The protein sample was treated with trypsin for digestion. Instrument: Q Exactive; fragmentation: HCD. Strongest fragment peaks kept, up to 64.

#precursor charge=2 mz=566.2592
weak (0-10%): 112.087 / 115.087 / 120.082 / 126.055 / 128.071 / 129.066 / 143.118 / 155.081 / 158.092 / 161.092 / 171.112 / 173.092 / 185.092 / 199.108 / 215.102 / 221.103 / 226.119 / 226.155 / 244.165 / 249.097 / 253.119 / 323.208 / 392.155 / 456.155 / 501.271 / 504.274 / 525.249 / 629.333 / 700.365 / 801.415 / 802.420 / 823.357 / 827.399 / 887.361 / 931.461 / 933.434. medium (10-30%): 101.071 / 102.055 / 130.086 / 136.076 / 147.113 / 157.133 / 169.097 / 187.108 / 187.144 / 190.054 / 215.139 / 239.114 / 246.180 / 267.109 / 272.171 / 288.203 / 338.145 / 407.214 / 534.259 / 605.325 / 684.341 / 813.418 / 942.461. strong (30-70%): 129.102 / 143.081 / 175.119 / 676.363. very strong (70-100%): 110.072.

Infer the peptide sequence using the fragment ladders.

Since the precursor at m/z 566.2592 has charge 2+, its neutral mass is 1130.504 Da.

The y ions, taken from the C-terminus, build up from water plus a proton (19.018):
y1 175.119: +156.101 = R
y2 288.203: +113.084 = L/I
y4 504.274: +216.071 = perhaps D + T, or E + S (order unknown)
y5 605.325: +101.051 = T
y6 676.363: +71.038 = A
y7 813.418: +137.055 = H
y8 942.461: +129.043 = E
From: last y ion; to: whole peptide (MH+); difference: 189.05 = M(+15.99) with the terminal +42.01

b ladder from the N-terminus, baseline proton = 1.007:
b1 190.054: +189.047 = M(+15.99) with the terminal +42.01
b3 456.155: +266.101 = perhaps E + H (order unknown)

What the steps support is [+42.0106]-M[+15.9949]EHAT<216.071>LR; they leave the rest open. I and L are not distinguished.

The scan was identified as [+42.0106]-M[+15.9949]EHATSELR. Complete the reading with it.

The gap of 216.071 is SE, calculated 216.075.
The whole peptide comes to 1130.503 Da, against 1130.504 measured.

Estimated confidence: 99%
Peak labels: 102.055 = immonium E; 110.072 = immonium H; 112.087 = immonium R-17; 158.092 = y1-17; 175.119 = y1; 190.054 = b1; 288.203 = y2; 338.145 = EHA internal; 392.155 = b3-64; 407.214 = y7^2+; 456.155 = b3; 504.274 = y4; 534.259 = p-64^2+; 605.325 = y5; 676.363 = y6; 813.418 = y7; 942.461 = y8